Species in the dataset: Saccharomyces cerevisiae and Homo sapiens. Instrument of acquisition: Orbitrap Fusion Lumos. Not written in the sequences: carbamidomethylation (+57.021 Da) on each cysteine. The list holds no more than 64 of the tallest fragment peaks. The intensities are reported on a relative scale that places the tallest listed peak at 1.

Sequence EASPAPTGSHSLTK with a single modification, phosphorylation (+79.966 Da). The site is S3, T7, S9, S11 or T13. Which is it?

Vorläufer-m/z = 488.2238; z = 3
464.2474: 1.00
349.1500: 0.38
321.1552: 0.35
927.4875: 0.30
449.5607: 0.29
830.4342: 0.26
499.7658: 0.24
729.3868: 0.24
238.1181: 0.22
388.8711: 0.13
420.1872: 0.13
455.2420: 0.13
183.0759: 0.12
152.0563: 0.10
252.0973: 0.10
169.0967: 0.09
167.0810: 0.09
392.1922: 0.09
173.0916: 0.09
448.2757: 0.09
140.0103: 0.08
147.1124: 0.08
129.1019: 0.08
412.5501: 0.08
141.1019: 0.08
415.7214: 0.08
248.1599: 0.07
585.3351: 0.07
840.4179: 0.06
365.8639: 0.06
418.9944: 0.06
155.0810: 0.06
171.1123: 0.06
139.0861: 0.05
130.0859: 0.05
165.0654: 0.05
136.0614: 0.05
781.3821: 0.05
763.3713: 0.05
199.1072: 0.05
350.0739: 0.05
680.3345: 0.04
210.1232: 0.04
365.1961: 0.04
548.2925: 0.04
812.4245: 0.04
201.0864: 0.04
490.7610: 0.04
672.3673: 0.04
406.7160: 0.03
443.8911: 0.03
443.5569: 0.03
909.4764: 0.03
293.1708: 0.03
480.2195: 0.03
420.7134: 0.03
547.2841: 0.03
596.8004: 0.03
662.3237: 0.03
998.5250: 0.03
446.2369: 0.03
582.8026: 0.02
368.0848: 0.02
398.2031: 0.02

The modification resides on S3; written in full, EAS[Phospho]PAPTGSHSLTK. For y9++ at 464.2474, y8 at 830.4342 and y9 at 927.4875, S3 gives a match and placement on T7 gives none. Checked against y9++ at 464.2474, y8 at 830.4342 and y9 at 927.4875: S3 fits, no fit for S9. S3 fits y9++ at 464.2474, y8 at 830.4342 and y9 at 927.4875; the alternative, S11, fails to.

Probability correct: 0.99
Fragment assignments: 129.1019 is y1-H2O, 130.0859 is y1-NH3, 141.1019 is PA-CO internal, 147.1124 is y1, 169.0967 is PA internal, 171.1123 is PT-CO internal, 173.0916 is a2, 183.0759 is b2-H2O, 199.1072 is PT internal, 201.0864 is b2, 248.1599 is y2, 293.1708 is y5++, 350.0739 is b3-H2O, 365.1961 is y7++, 365.8639 is y11+++, 368.0848 is b3, 406.7160 is y8-H2O++, 415.7214 is y8++, 448.2757 is y4, 455.2420 is y9-H2O++, 464.2474 is y9++, 480.2195 is PTGSH internal, 490.7610 is y10-H2O++, 499.7658 is y10++, 548.2925 is y11++, 582.8026 is y12-H3PO4++, 585.3351 is y5, 672.3673 is y6, 729.3868 is y7, 812.4245 is y8-H2O, 830.4342 is y8, 909.4764 is y9-H2O, 927.4875 is y9, 998.5250 is y10